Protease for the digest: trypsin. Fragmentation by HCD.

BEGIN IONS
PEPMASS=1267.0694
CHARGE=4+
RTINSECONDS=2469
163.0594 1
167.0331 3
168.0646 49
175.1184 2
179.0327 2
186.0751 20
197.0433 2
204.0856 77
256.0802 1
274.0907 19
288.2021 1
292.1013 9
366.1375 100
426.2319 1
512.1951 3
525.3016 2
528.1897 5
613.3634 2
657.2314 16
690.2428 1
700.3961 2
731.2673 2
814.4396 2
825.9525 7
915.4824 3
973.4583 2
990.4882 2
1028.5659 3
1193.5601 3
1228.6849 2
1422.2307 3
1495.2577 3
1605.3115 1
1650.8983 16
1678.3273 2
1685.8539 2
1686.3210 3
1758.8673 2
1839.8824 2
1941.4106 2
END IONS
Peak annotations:
y1+: 175.12
y2+: 288.20
y5+: 613.36
y6+: 700.40
y7+: 814.44
y8+: 915.48
y9+: 1028.57
y11+: 1228.68
y15+: 1650.90
y15++: 825.95
b9+: 990.49
b9-NH3+: 973.46
HexNAc-2H2O oxonium: 168.06
HexNAc-H2O oxonium: 186.08
HexNAc oxonium: 204.09
NeuAc-H2O oxonium: 274.09
NeuAc oxonium: 292.10
HexHexNAc oxonium: 366.14
HexHexNAcFuc oxonium: 512.20
Hex2HexNAc oxonium: 528.19
HexHexNAcNeuAc oxonium: 657.23
Y1++: 1422.23
Y1+Fuc++: 1495.26
internal-PITN: 426.23
internal-PITNV: 525.30
Peptide call: SN(+2424.87)YTPITNVPPEVTVLTNSPVELR, highly likely
Chemical formula: C210H342N36O106 | Theoretical neutral mass: 5064.2478 Da | Precursor mass error: +0.1 ppm | Intensity explained: 93% | Bond coverage: 9 of 23 | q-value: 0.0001 | Precursor neutral mass: 5064.248 Da | Stretches of unproven order: S1-V9, P10-V13, T14-V15, P20-E22